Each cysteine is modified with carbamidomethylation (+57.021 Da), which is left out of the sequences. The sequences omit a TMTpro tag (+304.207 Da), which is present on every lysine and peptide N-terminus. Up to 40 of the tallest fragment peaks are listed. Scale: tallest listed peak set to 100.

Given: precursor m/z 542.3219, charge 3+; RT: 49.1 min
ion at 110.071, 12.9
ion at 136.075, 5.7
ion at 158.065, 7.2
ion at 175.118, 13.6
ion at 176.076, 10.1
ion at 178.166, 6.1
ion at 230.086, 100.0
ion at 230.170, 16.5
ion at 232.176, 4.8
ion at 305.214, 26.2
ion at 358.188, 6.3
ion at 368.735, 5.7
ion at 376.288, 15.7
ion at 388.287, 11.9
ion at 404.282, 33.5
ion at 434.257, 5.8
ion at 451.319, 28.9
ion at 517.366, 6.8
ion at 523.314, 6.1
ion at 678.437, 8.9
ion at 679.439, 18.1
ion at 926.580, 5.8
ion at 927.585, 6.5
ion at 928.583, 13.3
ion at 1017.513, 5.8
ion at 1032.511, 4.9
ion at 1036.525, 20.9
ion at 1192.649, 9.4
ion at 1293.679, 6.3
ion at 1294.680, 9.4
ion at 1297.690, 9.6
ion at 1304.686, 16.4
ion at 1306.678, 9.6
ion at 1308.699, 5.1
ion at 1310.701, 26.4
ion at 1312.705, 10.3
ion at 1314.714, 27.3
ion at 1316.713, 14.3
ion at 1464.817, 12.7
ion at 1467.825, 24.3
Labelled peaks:
- y(1), 451.319
- y(3)++, 368.735
- b(1), 404.282
- b(2), 517.366
- a(1), 376.288
- whole tag, 305.214
Proposed peptides:
- VLNEEERK | probable
Error: -0.2 ppm
Share of listed intensity explained: 20%
Backbone bonds with an ion: 4 of 7
Taxon: Mus musculus
Observed mass: 1623.944 Da
Order not shown by the fragments: N3-E5, E6-R7

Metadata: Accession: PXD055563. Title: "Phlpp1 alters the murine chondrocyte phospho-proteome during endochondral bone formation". Sample from Mus musculus. Digestion: trypsin. The mass spectrometer was Orbitrap Fusion Lumos.